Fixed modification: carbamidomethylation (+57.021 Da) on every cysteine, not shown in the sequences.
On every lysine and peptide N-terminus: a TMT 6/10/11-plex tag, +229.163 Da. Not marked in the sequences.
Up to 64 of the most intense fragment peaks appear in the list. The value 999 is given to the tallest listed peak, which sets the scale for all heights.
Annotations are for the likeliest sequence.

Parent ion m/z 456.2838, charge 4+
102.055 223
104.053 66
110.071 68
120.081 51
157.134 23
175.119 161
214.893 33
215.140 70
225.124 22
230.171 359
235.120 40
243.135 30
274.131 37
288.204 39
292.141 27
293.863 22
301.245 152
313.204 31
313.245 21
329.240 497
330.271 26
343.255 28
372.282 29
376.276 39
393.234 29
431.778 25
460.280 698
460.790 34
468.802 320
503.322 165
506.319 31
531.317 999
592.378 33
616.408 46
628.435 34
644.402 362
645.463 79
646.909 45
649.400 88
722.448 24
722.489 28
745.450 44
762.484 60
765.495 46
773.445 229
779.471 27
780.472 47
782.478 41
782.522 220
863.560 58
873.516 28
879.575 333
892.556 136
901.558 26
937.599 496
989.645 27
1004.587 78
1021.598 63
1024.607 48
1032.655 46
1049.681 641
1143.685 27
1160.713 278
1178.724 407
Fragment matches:
175.119 y1
288.204 y2
645.463 y3
782.522 y4
879.575 y5
293.863 y5^3
468.802 y6^2
1049.681 y7
1178.724 y8
329.240 b1
460.280 b2
531.317 b3
644.402 b4
773.445 b5
628.435 y3-17
765.495 y4-17
431.778 y5-17^2
1032.655 y7-17
1160.713 y8-18
301.245 a1
503.322 a3
616.408 a4
745.450 a5
215.140 int. LE-28
225.124 int. LE-18
235.120 int. PH
243.135 int. LE
292.141 int. GPH
592.378 int. PHK
649.400 int. GPHK
102.055 imm E
104.053 imm M
110.071 imm H
230.171 intact tag
Match: VMALELGPHKIR (high)
PTMs: only the fixed ones | Calculated mass: 1821.1064 Da | Error: -0.2 ppm | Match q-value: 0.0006 | Organism: Homo sapiens | Precursor neutral mass: 1821.106 Da | Stretches of unproven order: none

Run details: The sample originates from Homo sapiens. Sample conditions: strain: iPSC line with NKX2-1 GFP and SFTPC tdTomato reporters; material: iPSC-derived alveolar epithelial type 2 cells; genotype: doxycycline-inducible KRAS G12D in AAVS1; extract: whole proteome; tmt mix: doxycycline vs vehicle. Digest: trypsin. For these measurements the instrument was Q Exactive HF-X. Note that fragments of known charge are reported as if singly charged.